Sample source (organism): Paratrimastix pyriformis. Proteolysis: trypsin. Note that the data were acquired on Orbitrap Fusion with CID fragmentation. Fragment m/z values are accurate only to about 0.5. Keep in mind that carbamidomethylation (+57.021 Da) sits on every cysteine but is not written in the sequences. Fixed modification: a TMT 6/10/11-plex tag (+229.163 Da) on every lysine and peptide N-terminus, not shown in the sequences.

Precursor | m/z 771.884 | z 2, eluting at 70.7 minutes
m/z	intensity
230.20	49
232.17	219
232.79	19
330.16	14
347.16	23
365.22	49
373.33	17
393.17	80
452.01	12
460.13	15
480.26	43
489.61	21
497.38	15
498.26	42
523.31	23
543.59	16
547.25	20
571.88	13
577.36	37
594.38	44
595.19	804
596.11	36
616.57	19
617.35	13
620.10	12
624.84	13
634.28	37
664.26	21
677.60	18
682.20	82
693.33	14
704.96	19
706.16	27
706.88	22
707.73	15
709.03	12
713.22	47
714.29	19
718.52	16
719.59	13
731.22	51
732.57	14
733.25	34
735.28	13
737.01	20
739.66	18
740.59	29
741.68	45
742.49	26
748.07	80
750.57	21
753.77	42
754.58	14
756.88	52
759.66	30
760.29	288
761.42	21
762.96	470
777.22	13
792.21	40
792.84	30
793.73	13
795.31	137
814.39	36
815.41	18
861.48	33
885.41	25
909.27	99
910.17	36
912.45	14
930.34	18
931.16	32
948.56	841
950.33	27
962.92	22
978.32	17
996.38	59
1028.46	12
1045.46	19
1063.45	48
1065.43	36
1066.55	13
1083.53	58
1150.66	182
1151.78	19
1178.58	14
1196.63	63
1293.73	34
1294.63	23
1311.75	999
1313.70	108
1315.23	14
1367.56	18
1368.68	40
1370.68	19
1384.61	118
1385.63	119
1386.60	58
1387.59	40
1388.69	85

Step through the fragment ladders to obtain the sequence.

The precursor at m/z 771.884 with charge 2+ has a neutral mass of 1541.753 Da.

y ladder from the C-terminus, baseline water + proton = 19.018:
y2 232.17: +213.15 = possibly G + R, or N + V (order not shown)
y3 347.16: +114.99 = D
y ion 634.28: +287.12 = possibly M + R, or T + W (order not shown)
y ion 748.07: +113.79 = N
y ion 861.48: +113.41 = L/I
y ion 948.56: +87.08 = S
y ion 1063.45: +114.89 = D
y ion 1150.66: +87.21 = S
Last y ion to MH+: 392.10 = Y with the terminal +229.16

b series from the N-terminal end, starting value H+ (1.007):
b1 393.17: +392.16 = Y with the terminal +229.16
b2 480.26: +87.09 = S
b3 595.19: +114.93 = D
b4 682.20: +87.01 = S
b5 795.31: +113.11 = L/I
b6 909.27: +113.96 = N
b7 996.38: +87.11 = S
b8 1083.53: +87.15 = S
b9 1196.63: +113.10 = L/I
b10 1311.75: +115.12 = D
b11 1368.68: +56.93 = G
Step from the final b ion to the whole peptide (MH+ - H2O): 156.07 = R

The peptide matched here is YSDSINSSLDGR; its mass is calculated as 1541.752 Da. Note that the steps do not separate L from I.

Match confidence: near certain
Explained peaks: y2 232.17, y3 347.16, a1 365.22, b1 393.17, b2 480.26, b3-18 577.36, b3 595.19, b3 iso1 596.11, y6 634.28, b4-18 664.26, b4 682.20, y7-17 731.22, y7 748.07, precursor-18^2+ 762.96, b5 795.31, y8 861.48, b6 909.27, b6 iso1 910.17, y9 948.56, b7 996.38, y10 1063.45, b8-18 1065.43, b8 1083.53, y11 1150.66, y11 iso1 1151.78, b9 1196.63, b10 1311.75, b11 1368.68